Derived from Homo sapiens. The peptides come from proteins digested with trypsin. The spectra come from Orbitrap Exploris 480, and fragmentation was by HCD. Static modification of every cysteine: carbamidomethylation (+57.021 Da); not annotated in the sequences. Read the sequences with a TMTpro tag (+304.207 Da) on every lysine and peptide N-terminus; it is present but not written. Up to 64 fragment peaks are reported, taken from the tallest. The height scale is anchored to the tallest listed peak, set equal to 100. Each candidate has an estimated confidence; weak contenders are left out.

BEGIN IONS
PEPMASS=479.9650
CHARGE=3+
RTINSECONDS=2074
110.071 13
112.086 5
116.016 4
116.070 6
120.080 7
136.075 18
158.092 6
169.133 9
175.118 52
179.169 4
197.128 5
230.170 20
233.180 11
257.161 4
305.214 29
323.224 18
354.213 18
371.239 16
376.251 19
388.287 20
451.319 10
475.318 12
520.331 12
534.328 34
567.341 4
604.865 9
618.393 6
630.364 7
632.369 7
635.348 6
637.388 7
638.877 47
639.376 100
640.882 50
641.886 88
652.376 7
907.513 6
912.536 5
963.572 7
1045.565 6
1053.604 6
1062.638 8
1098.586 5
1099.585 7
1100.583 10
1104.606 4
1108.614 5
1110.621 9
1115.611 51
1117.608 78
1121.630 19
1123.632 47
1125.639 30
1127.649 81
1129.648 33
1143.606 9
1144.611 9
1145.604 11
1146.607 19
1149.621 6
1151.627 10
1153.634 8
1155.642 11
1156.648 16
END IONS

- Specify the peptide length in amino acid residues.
  Length: 7 residues.

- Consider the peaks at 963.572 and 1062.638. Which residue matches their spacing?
  The interval measures 99.066 and matches valine (V), residue mass 99.068.

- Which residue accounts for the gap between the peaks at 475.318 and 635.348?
  Observed 160.030, residue mass 160.031, matched to cysteine (C) with carbamidomethylation.

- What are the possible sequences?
  AVCKPVR
Posterior probability: 0.99

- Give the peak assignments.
  y1 at 175.118; b4^2 at 534.328; intact tag at 305.214; b1 at 376.251; y3-NH3 at 354.213; y3 at 371.239; b2 at 475.318; y6 at 1062.638; y5 at 963.572; y1-NH3 at 158.092; b3 at 635.348; imm. R-NH3 at 112.086; y2-NH3 at 257.161

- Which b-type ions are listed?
  b1, b2, b3 and b4.

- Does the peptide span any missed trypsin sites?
  There are none.

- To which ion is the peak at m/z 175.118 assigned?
  Peak at m/z 175.118, assigned y1: the last residue (R), charge 1+.